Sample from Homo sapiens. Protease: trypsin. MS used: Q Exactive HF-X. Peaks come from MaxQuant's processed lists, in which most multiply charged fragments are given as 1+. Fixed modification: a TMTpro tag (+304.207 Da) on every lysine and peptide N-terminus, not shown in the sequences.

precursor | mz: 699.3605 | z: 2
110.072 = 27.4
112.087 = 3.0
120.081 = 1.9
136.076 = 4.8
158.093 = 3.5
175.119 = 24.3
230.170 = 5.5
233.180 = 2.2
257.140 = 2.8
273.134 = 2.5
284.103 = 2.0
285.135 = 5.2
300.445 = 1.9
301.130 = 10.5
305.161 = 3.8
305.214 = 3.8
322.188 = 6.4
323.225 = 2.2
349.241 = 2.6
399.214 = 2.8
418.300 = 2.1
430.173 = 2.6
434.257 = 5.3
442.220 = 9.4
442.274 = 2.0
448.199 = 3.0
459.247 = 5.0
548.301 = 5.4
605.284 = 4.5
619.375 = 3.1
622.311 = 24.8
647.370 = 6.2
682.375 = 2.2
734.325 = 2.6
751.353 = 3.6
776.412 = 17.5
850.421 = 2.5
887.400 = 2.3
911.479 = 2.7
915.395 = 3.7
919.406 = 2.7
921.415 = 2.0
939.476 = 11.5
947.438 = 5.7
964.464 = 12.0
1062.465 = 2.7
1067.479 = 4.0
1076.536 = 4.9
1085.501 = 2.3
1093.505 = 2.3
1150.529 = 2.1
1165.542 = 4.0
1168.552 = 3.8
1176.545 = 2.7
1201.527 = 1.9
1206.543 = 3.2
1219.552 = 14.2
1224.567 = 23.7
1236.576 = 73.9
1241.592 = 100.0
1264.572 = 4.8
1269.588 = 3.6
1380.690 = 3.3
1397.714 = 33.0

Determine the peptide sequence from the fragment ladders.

At charge 2+, a precursor m/z of 699.3605 gives a neutral mass of 1396.706 Da.

Series: y; read from: C-terminus; start: water plus a proton (19.018):
y1 175.119: +156.101 = R
y2 322.188: +147.069 = F
y3 459.247: +137.059 = H
y4 622.311: +163.064 = Y
y5 751.353: +129.042 = E
y6 850.421: +99.068 = V
y7 964.464: +114.043 = N
End of the y ladder to MH+: 433.25 = E with the terminal +304.21

Starting from a proton (1.007), the b series reads from the N-terminus:
b1 434.257: +433.250 = E with the terminal +304.21
b2 548.301: +114.044 = N
b3 647.370: +99.069 = V
b4 776.412: +129.042 = E
b5 939.476: +163.064 = Y
b6 1076.536: +137.060 = H
The gap from the last b ion to the whole peptide (MH+, less water) is 303.17, which corresponds to perhaps F + R (order unknown)

The peptide assignment is ENVEYHFR, for which the calculated mass is 1396.706 Da.

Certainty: secure
Assignments: Imm-H (110.072); Imm-R-NH3 (112.087); Imm-F (120.081); Imm-Y (136.076); y1-NH3 (158.093); y1 (175.119); y2-NH3 (305.161); tag ion (305.214); y2 (322.188); internal EYH (430.173); b1 (434.257); y3-NH3 (442.220); internal YHF (448.199); y3 (459.247); b2 (548.301); y4-NH3 (605.284); a3 (619.375); y4 (622.311); b3 (647.370); y5-NH3 (734.325); y5 (751.353); b4 (776.412); y6 (850.421); a5 (911.479); b5 (939.476); y7-NH3 (947.438); y7 (964.464); b6 (1076.536); prec (1397.714)